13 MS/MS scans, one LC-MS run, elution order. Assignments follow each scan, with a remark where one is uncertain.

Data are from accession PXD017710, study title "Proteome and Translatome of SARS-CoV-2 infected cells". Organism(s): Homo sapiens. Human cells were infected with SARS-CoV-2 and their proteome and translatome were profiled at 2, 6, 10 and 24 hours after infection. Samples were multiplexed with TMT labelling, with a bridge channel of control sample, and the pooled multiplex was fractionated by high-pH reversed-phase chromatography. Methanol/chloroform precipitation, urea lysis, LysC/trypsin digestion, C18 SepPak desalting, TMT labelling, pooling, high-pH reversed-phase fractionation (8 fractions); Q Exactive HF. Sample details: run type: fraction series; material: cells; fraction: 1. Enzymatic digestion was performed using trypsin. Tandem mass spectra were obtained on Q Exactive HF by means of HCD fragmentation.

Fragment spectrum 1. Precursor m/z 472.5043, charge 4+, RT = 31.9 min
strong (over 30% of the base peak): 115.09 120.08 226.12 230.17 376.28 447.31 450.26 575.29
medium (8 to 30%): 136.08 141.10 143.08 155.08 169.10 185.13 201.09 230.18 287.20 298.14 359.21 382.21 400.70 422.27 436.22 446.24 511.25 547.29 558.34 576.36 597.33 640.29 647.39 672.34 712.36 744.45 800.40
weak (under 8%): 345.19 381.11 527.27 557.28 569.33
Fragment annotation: 115.09: internal AA-28 | 141.10: internal PA-28 | 143.08: internal AA | 169.10: internal PA | 201.09: internal AE | 226.12: internal PQ | 230.17: cleaved tag | 298.14: internal AEP | 359.21: b1 | 376.28: y1 | 446.24: b2 | 447.31: y2 | 547.29: a3 | 557.28: b3-18 | 558.34: y3-18 | 575.29: b3 | 576.36: y3 | 647.39: y4 | 672.34: b4 | 744.45: y5 | 800.40: b5
Proposed sequence: (+229.16)-ESEPQAAAEPAEAK(+229.16) at M+1
Estimated probability: 99%
Other possibilities: none found

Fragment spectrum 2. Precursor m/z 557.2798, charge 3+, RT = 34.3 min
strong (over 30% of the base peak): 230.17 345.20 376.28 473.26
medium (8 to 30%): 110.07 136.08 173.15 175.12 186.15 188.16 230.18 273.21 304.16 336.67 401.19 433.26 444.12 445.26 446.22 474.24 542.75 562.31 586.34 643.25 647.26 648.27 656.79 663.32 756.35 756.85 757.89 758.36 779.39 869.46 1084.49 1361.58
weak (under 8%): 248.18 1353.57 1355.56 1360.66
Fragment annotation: 230.17: cleaved tag | 345.20: b1 | 376.28: y1 | 401.19: y4^2 | 445.26: a2 | 473.26: b2 | 542.75: y7^2 | 586.34: b3 | 663.32: y9^2 | 869.46: b6 | 1084.49: y7
Proposed sequence: (+229.16)-DQLPADEC(+57.02)NK(+229.16) plus a sodium ion in place of a proton (+21.982 Da), site not determined
Estimated probability: 90%
Other possibilities: none found

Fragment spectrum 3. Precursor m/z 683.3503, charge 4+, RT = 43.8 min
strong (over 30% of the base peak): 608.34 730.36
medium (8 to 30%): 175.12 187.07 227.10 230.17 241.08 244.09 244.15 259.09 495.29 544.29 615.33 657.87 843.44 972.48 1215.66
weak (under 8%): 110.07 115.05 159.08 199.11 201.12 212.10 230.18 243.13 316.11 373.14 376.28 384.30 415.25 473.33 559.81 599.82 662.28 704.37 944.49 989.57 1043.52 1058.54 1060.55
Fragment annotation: 115.05: internal GG | 159.08: internal SA | 175.12: y1 | 187.07: internal AD | 199.11: internal PE-28 | 227.10: internal PE | 230.17: cleaved tag | 241.08: internal EE-18 | 243.13: internal LE | 244.09: internal GGE | 259.09: internal EE | 316.11: internal EAD | 373.14: internal GGEE | 415.25: b2 | 495.29: y8^2 | 544.29: b3 | 559.81: y9^2 | 599.82: y10-17^2 | 608.34: y10^2 | 615.33: b4 | 657.87: y11^2 | 730.36: b5 | 843.44: b6 | 944.49: a7 | 972.48: b7 | 989.57: y8 | 1043.52: b8 | 1215.66: y10
Proposed sequence: (+229.16)-GQEADLEAGGEEVPEANGSAGK(+229.16)R at M+1
Estimated probability: 99%
Other possibilities: none found

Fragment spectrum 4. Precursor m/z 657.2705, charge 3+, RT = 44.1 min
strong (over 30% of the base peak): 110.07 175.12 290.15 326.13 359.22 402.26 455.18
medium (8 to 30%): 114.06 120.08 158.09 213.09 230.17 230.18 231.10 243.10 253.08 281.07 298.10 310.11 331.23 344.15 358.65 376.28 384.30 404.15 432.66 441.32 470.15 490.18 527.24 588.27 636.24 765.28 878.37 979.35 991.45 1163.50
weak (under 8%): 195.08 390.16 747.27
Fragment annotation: 110.07: immonium H | 158.09: y1-17 | 175.12: y1 | 230.17: cleaved tag | 290.15: y2 | 298.10: internal C(+57.02)H | 310.11: y5-17^2 | 404.15: b4^2 | 432.66: b5^2 | 470.15: internal C(+57.02)HGD | 490.18: b6^2 | 636.24: y5 | 747.27: y6-18 | 765.28: y6 | 878.37: y7 | 979.35: b6 | 991.45: y8 | 1163.50: y10
Proposed sequence: (+229.16)-EC(+47.98)C(+57.02)HGDLLEC(+57.02)ADDR
Estimated probability: 90%
Other possibilities: none found

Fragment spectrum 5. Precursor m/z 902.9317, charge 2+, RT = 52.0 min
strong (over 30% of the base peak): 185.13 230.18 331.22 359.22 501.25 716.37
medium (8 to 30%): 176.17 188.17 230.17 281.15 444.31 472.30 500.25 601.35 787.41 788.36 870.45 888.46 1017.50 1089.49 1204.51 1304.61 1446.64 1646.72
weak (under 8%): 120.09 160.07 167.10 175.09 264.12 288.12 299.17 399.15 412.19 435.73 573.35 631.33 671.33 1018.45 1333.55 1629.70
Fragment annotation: 230.17: cleaved tag | 288.12: internal GET | 331.22: a1 | 359.22: b1 | 435.73: y9-18^2 | 500.25: y10-18^2 | 787.41: y8 | 788.36: b6 | 870.45: y9-18 | 888.46: y9 | 1017.50: y10 | 1018.45: b8 | 1446.64: y15
Proposed sequence: (+229.16)-EGQ(+0.98)GEGETQEAAAAAR
Estimated probability: 45%
Other possibilities: none found

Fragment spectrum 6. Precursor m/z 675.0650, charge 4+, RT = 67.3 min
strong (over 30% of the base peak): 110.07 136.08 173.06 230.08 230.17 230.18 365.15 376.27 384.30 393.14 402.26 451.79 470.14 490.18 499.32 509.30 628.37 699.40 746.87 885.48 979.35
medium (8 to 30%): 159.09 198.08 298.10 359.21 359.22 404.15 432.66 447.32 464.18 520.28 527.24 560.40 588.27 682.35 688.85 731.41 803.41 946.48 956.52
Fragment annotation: 110.07: immonium H | 230.17: cleaved tag | 359.21: b1 | 376.27: y1 | 404.15: b4^2 | 432.66: b5^2 | 447.32: y2 | 451.79: y6^2 | 490.18: b6^2 | 509.30: y7^2 | 560.40: y3 | 682.35: y10^2 | 746.87: y11^2 | 803.41: y12^2 | 979.35: b6
Proposed sequence: (+229.16)-EC(+57.02)C(+47.98)HGDLLEC(+57.02)ADDRADLAK(+229.16)
Estimated probability: 85%
Other possibilities: none found

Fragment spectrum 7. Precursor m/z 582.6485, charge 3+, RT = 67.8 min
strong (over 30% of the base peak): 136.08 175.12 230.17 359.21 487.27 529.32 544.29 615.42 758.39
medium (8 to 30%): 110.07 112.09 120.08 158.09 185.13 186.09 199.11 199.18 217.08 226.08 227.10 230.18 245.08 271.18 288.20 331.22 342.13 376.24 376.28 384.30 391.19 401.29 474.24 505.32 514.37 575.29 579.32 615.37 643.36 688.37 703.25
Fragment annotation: 112.09: immonium R-17 | 158.09: y1-17 | 175.12: y1 | 186.09: internal QG | 217.08: internal DE-28 | 230.17: cleaved tag | 245.08: internal DE | 271.18: y2-17 | 288.20: y2 | 331.22: a1 | 359.21: b1 | 401.29: y3 | 487.27: b2 | 514.37: y4 | 544.29: b3 | 615.37: a4 | 615.42: y5 | 643.36: b4 | 758.39: b5
Proposed sequence: (+229.16)-EQGVDENETLLLR at M+1
Estimated probability: 99%
Other possibilities: none found

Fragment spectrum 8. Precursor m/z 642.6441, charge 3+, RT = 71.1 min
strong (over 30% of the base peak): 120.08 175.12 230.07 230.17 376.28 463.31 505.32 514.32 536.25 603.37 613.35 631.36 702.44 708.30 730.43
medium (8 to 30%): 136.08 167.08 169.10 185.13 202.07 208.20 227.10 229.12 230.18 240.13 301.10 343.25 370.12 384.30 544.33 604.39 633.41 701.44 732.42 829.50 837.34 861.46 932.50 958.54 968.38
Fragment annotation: 175.12: y1 | 230.17: cleaved tag | 343.25: b1 | 536.25: y4 | 544.33: b4 | 603.37: a5 | 613.35: b5-18 | 631.36: b5 | 702.44: a6 | 708.30: y6 | 730.43: b6 | 829.50: b7 | 837.34: y7 | 958.54: b8 | 968.38: y8
Proposed sequence: (+229.16)-ISGGSVVEMQ(+0.98)GDEMTR
Estimated probability: 40%
Other possibilities: none found

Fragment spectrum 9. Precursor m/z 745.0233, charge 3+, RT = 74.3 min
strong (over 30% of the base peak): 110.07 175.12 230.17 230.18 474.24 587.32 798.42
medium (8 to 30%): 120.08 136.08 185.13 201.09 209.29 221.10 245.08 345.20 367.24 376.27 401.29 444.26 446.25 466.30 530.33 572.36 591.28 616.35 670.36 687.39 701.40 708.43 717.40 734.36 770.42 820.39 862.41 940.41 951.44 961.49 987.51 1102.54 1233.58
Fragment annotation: 110.07: immonium H | 175.12: y1 | 230.17: cleaved tag | 245.08: internal DE | 345.20: b1 | 401.29: y3 | 446.25: a2 | 474.24: b2 | 530.33: y4 | 587.32: b3 | 670.36: b4-64 | 734.36: b4 | 798.42: b5-64 | 862.41: b5 | 987.51: y8 | 1102.54: y9 | 1233.58: y10
Proposed sequence: (+229.16)-DELM(+15.99)QHMDEVNDELIR at M+1
Estimated probability: 99%
Other possibilities: none found

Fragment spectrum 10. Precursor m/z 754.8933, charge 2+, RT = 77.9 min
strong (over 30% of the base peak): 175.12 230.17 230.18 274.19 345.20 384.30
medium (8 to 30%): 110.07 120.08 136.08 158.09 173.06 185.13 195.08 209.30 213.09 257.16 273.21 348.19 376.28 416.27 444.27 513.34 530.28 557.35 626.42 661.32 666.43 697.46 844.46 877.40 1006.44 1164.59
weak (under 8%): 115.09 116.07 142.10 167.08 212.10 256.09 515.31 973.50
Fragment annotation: 120.08: immonium F | 158.09: y1-17 | 175.12: y1 | 230.17: cleaved tag | 257.16: y2-17 | 274.19: y2 | 345.20: b1 | 416.27: a2 | 444.27: b2 | 557.35: b3 | 844.46: b6 | 973.50: b7 | 1164.59: y10
Proposed sequence: (+229.16)-DVLTGQ(+0.98)EFDVR
Estimated probability: 95%
Other possibilities: none found

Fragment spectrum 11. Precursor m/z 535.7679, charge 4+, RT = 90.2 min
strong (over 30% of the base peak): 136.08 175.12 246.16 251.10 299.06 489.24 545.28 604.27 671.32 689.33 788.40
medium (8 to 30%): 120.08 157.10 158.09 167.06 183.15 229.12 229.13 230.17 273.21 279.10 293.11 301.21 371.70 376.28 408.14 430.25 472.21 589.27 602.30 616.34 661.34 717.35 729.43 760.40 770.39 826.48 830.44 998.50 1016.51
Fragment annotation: 136.08: immonium Y | 158.09: y1-17 | 175.12: y1 | 229.12: internal ID | 229.13: y2-17 | 230.17: cleaved tag | 246.16: y2 | 251.10: internal DY-28 | 273.21: a1 | 279.10: internal DY | 293.11: internal YE | 301.21: b1 | 408.14: internal DYE | 430.25: b2 | 472.21: y4-17 | 489.24: y4 | 545.28: b3 | 602.30: b4 | 604.27: y5 | 661.34: a5 | 671.32: b5-18 | 689.33: b5 | 717.35: y6 | 760.40: a6 | 770.39: b6-18 | 788.40: b6 | 830.44: y7 | 998.50: b8-18 | 1016.51: b8
Proposed sequence: (+229.16)-AEDGSVIDYELIDQDAR at M+2
Estimated probability: 99%
Other possibilities: none found

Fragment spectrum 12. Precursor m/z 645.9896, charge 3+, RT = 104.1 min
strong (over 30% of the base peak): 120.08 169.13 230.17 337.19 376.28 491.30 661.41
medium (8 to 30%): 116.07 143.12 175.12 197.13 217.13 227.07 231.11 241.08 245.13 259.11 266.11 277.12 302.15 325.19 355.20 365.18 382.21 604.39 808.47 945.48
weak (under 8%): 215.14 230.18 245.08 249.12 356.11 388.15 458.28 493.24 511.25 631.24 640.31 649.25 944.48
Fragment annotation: 120.08: immonium F | 169.13: internal PV-28 | 197.13: internal PV | 217.13: internal PF-28 | 227.07: internal ED-18 | 230.17: cleaved tag | 245.08: internal ED | 245.13: internal PF | 249.12: internal FE-28 | 259.11: internal FE-18 | 266.11: b3-18 | 277.12: internal FE | 302.15: internal PFG | 325.19: internal PVQ | 365.18: b4-18 | 376.28: y1 | 382.21: internal GPVQ | 491.30: y2 | 493.24: b5-18 | 511.25: b5 | 604.39: y3 | 640.31: p-17^3 | 661.41: y4 | 808.47: y5
Proposed sequence: EGPVQFEEDPFGLDK(+229.16)
Estimated probability: 90%
Other possibilities: none found

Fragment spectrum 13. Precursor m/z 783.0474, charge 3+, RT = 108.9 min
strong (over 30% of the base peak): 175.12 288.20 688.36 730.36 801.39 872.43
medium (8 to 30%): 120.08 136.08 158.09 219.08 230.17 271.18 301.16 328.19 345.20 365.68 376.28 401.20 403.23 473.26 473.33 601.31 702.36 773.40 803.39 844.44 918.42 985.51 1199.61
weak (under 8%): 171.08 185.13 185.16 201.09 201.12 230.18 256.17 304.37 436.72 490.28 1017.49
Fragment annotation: 158.09: y1-17 | 175.12: y1 | 185.13: internal AL | 201.09: internal EA | 230.17: cleaved tag | 256.17: internal AAL | 271.18: y2-17 | 288.20: y2 | 328.19: internal LVD | 345.20: b1 | 403.23: y3 | 473.26: b2 | 601.31: b3 | 688.36: y6 | 702.36: a4 | 730.36: b4 | 773.40: a5 | 801.39: b5 | 803.39: y7 | 844.44: a6 | 872.43: b6 | 918.42: y8 | 985.51: b7 | 1017.49: y9 | 1199.61: b9
Proposed sequence: (+229.16)-DQQEAALVDMVN(+0.98)DGVEDLR
Estimated probability: 99%
Other possibilities: none found